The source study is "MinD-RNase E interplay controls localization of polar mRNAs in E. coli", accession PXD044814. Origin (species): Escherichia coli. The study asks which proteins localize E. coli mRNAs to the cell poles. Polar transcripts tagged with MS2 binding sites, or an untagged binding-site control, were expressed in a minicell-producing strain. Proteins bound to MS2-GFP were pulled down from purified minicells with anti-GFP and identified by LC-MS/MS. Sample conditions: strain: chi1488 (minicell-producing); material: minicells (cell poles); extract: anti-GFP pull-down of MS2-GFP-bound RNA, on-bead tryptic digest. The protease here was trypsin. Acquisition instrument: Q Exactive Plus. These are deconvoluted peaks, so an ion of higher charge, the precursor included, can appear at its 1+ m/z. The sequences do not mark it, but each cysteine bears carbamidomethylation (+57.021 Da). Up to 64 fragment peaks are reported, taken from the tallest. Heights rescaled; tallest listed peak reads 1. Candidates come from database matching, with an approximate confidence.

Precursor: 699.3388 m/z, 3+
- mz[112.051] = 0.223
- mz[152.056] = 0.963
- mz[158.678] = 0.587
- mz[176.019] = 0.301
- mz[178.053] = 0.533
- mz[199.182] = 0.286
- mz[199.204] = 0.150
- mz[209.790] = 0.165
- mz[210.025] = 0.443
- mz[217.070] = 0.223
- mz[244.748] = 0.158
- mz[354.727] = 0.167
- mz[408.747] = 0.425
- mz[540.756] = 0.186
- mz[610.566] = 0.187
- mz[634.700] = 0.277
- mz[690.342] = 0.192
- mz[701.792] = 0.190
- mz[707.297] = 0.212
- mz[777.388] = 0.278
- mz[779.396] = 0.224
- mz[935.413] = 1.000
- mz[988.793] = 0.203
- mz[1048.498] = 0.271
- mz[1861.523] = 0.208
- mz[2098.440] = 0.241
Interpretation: NHLNGNGVEIIDISPMGCR - 0.60
Precursor neutral mass: 2094.995 Da
Fragment annotation:
707.297 y6
935.413 y8
1048.498 b10